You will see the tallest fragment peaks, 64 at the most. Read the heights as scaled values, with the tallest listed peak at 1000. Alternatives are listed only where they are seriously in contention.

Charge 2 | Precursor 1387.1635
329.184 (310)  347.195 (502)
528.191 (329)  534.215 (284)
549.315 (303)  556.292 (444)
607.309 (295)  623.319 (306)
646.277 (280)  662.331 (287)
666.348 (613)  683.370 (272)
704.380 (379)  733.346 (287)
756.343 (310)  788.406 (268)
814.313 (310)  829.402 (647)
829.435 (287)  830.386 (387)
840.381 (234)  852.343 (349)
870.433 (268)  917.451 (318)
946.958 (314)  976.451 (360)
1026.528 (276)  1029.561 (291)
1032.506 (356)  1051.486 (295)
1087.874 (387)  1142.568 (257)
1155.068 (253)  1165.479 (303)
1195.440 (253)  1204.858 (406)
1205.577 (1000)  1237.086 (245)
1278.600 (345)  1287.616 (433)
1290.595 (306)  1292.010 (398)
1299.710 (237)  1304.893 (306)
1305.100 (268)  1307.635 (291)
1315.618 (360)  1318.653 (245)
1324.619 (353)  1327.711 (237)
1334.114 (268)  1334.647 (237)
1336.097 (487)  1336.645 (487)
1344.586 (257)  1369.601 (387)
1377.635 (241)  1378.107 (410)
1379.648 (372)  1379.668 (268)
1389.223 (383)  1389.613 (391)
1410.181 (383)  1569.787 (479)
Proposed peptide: AELEKEELQAALEDAESALEQEEAK
Probability: 90%
Modifications: none; Calculated mass: 2772.3189 Da; Error: -2.3 ppm; Explained intensity: 19%; Neutral mass: 2772.312 Da; Order not fixed by the main ion series: A1-E7, L8-D14, A15-S17, A18-L19, E20-E22, A24-K25
Fragment annotation: 329.184 = y3-H2O+, 347.195 = y3+, 733.346 = y6+, 829.402 = b7+, 917.451 = y8+, 1205.577 = b22-NH3++, 1278.600 = b23++, 1305.100 = b24-H2O++, 1569.787 = b14+

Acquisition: The specimen is from Adineta vaga. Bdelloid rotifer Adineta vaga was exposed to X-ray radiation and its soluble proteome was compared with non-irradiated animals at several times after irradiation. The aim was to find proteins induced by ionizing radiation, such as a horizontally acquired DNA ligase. Enzyme used for proteolysis: trypsin. Which instrument? timsTOF Pro.